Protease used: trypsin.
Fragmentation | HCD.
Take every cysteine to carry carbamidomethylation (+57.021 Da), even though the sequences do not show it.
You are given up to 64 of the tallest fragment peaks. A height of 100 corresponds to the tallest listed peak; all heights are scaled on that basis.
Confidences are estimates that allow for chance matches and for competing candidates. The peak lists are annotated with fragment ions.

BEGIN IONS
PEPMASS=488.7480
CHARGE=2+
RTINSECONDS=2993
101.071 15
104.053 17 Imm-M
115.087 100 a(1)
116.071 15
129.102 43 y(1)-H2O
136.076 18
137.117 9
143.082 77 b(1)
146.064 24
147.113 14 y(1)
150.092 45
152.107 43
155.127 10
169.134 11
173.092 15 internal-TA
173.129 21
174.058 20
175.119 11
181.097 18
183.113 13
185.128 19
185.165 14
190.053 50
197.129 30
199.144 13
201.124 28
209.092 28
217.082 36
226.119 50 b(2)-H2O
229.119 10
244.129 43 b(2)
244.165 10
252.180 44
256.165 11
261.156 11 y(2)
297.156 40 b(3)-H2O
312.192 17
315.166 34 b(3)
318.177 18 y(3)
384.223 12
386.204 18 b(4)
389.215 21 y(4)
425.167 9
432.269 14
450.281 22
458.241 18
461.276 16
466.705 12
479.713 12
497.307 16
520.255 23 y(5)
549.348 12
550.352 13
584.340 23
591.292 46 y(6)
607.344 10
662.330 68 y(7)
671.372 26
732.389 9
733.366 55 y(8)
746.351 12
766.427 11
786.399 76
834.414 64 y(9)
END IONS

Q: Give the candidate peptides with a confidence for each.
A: (carb)-VTAAAMAGNK
Certainty: 99%

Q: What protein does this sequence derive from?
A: Nucleoprotein TPR (TPR, P12270), residues 1681 to 1690.

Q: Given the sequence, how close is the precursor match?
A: By calculation the m/z is 488.7477, which means an error of +0.7 ppm.

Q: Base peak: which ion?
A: m/z 115.087 represents a(1), namely the first residue (V), charge 1+, minus CO.

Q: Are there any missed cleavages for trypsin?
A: There are none.